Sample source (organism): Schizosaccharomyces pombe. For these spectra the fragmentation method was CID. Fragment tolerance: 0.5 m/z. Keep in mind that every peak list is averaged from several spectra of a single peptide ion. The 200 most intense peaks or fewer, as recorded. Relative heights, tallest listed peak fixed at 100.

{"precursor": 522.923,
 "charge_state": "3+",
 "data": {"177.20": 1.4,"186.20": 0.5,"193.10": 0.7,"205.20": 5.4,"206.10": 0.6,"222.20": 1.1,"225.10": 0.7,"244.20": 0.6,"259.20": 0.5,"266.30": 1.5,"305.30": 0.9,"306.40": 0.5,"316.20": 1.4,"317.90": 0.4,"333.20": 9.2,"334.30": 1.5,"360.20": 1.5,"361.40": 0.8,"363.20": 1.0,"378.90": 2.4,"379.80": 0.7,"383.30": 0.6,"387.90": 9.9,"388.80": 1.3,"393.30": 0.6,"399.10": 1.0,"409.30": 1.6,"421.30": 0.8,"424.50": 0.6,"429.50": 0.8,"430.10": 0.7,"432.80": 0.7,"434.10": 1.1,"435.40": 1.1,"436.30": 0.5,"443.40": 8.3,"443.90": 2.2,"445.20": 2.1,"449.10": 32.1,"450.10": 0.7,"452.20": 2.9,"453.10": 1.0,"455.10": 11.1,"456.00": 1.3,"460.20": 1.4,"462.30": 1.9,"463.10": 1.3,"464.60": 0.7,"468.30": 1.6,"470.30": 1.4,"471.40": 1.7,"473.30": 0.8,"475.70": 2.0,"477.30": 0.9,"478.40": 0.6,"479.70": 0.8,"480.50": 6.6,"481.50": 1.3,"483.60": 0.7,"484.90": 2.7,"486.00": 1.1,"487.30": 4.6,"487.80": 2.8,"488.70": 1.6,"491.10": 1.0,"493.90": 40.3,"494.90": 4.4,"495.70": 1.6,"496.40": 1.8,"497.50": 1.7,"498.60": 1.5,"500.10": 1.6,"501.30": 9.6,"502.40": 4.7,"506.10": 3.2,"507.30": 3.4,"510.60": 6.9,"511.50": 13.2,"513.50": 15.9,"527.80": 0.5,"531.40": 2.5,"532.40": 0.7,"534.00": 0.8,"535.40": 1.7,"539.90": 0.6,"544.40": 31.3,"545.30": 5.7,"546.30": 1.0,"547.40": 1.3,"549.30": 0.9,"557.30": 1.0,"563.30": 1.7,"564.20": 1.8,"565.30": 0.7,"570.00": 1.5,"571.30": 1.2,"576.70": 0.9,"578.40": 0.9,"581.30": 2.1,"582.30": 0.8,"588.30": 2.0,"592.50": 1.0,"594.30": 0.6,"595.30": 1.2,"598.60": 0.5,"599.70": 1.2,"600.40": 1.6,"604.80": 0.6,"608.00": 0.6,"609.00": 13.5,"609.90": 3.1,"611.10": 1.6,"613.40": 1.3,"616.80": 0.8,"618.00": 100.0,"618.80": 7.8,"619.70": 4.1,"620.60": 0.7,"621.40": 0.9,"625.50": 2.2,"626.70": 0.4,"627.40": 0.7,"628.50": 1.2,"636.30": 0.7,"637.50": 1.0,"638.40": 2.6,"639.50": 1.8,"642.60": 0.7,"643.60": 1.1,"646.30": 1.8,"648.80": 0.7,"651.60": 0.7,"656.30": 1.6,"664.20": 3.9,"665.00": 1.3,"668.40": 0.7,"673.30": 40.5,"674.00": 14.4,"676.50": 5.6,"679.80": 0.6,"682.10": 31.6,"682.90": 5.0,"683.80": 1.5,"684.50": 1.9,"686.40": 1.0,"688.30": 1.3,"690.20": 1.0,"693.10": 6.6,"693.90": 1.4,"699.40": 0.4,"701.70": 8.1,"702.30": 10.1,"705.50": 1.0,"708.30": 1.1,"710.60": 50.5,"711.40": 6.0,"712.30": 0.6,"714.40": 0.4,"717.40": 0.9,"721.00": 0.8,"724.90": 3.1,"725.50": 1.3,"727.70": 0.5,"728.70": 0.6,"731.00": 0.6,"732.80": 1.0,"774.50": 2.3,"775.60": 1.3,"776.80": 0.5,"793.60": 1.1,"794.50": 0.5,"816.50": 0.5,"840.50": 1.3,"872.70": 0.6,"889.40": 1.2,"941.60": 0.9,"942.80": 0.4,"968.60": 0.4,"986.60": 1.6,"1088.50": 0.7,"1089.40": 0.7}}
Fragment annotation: 531.40 = y4, 774.50 = y6, 387.90 = y6 2+, 445.20 = y7 2+, 493.90 = y8 2+, 544.40 = y9 2+, 618.00 = y10 2+, 682.10 = y11 2+, 455.10 = y11 3+, 710.60 = y12 2+, 205.20 = b2, 333.20 = b3, 581.30 = b5, 513.50 = y4-H2O, 609.00 = y10-H2O 2+, 449.10 = y11-H2O 3+, 532.40 = y4 13C, 582.30 = b5 13C, 775.60 = y6 13C
Best match: FGQFTPDQDRLDK
Assignment confidence: 0.99
Molecular formula: C69H103N19O23
Explained intensity: 52%
Residues whose order the peaks leave open: Q8-D9, R10-K13